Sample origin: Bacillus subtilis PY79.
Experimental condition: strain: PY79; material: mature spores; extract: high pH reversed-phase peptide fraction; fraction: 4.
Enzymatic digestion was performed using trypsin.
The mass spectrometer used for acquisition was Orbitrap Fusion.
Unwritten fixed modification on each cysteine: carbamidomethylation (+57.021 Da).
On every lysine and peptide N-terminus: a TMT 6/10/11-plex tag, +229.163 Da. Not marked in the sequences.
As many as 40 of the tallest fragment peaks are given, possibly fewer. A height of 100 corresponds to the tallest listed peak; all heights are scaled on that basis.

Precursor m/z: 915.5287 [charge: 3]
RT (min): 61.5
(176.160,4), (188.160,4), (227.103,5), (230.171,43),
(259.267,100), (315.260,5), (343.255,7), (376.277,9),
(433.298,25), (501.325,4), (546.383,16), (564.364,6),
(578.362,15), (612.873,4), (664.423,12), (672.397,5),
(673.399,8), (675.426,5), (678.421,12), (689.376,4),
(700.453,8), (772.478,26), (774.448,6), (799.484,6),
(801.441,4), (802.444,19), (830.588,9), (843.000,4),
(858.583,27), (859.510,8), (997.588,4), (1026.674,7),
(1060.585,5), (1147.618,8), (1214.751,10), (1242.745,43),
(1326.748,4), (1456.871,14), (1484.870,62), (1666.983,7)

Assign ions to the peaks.
376.277	y1+
433.298	y2+
546.383	y3+
675.426	y4+
772.478	y5+
859.510	y6+
1060.585	y8+
1147.618	y9+
801.441	y19+++
343.255	b1+
501.325	b3+
858.583	b4+
1026.674	b6+
578.362	b7++
1242.745	b8+
678.421	b9++
1484.870	b10+
799.484	b11++
843.000	b12++
612.873	b8-H2O++
1666.983	b12-H2O+
315.260	a1+
830.588	a4+
1214.751	a8+
227.103	internal-PE
230.171	tag ion

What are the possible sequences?
LSAKPAESIEISSNSPEIGK (prob. 99%)